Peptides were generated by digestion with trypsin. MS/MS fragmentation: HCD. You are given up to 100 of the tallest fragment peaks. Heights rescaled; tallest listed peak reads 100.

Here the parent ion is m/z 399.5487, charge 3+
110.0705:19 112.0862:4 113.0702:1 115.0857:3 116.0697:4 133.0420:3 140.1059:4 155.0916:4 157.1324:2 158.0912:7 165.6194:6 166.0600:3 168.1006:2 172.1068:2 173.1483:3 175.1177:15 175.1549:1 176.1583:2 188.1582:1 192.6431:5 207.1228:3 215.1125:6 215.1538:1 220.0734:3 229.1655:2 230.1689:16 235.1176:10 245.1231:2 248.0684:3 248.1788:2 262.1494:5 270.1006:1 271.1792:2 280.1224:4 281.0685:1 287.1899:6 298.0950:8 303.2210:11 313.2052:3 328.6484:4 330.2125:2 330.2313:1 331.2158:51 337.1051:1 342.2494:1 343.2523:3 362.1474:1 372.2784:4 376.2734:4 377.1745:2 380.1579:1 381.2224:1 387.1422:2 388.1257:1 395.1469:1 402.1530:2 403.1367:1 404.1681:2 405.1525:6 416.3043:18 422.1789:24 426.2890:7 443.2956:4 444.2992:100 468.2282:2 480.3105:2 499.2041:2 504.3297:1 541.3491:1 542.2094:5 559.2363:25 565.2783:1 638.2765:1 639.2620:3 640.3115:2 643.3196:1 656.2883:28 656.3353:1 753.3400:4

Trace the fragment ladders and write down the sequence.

Precursor at m/z 399.5487 and 3+, hence neutral mass 1195.624 Da.

y series, read from the C-terminus, beginning at water plus a proton (19.018):
y1 175.1177: +156.0999 = R
y2 262.1494: +87.0317 = S
y3 422.1789: +160.0295 = C(+57.02)
y4 559.2363: +137.0574 = H
y5 656.2883: +97.0520 = P
y6 753.3400: +97.0517 = P
Mass difference, last y ion to MH+: 443.29 = a gap that could be L/I + T, after taking off the terminal +229.16

b series, reading in from the N-terminus, initial value a proton (1.007):
b1 331.2158: +330.2085 = T with the terminal +229.16
b2 444.2992: +113.0834 = L/I
b3 541.3491: +97.0499 = P

Assigned peptide [TMT6plex]-TLPPHC[Carbamidomethyl]SR, theoretical mass 1195.633 Da. These steps cannot tell L from I.

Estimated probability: 0.99
Assignments: Imm-H at 110.0705 | Imm-R-NH3 at 112.0862 | Imm-C(cam) at 133.0420 | y1-NH3 at 158.0912 | y1 at 175.1177 | PH-CO internal at 207.1228 | C[Carbamidomethyl]S-CO internal at 220.0734 | cleaved tag at 230.1689 | PH internal at 235.1176 | y2-NH3 at 245.1231 | C[Carbamidomethyl]S internal at 248.0684 | y2 at 262.1494 | HC[Carbamidomethyl]-CO internal at 270.1006 | y4(2+) at 280.1224 | HC[Carbamidomethyl] internal at 298.0950 | a1 at 303.2210 | y5(2+) at 328.6484 | b1 at 331.2158 | y6(2+) at 377.1745 | PHC[Carbamidomethyl] internal at 395.1469 | y3-H2O at 404.1681 | y3-NH3 at 405.1525 | a2 at 416.3043 | y3 at 422.1789 | b2-H2O at 426.2890 | b2 at 444.2992 | b3 at 541.3491 | y4-NH3 at 542.2094 | y4 at 559.2363 | y5-H2O at 638.2765 | y5-NH3 at 639.2620 | y5 at 656.2883 | y6 at 753.3400